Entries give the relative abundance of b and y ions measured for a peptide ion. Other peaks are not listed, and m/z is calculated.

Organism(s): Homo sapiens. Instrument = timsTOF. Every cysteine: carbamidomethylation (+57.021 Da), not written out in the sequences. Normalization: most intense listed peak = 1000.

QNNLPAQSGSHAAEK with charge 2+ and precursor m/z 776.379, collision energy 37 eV
347.193 = 410 <y3+>
357.152 = 431 <b3+>
470.236 = 583 <b4+>
567.289 = 569 <b5+>
638.326 = 667 <b6+>
642.321 = 528 <y6+>
699.342 = 1000 <y7+>
786.374 = 382 <y8+>
1082.522 = 507 <y11+>

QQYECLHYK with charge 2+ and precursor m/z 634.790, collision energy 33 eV
310.176 = 819 <y2+>
420.188 = 500 <b3+>
447.235 = 710 <y3+>
560.319 = 515 <y4+>
720.350 = 587 <y5+>
849.392 = 515 <y6+>
959.404 = 304 <b7+>
1012.456 = 232 <y7+>
1140.514 = 1000 <y8+>

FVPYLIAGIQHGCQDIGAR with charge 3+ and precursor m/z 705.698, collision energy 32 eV
303.178 = 231 <y3+>
507.233 = 178 <y9++>
571.262 = 308 <y10++>
620.344 = 188 <b5+>
620.348 = 357 <b11++>
656.315 = 283 <y12++>
659.347 = 178 <y6+>
691.833 = 834 <y13++>
748.375 = 271 <y14++>
804.465 = 185 <b7+>
804.917 = 265 <y15++>
876.399 = 117 <y8+>
886.449 = 169 <y16++>
934.975 = 1000 <y17++>
935.469 = 280 <b17++>
1013.458 = 209 <y9+>
1311.622 = 123 <y12+>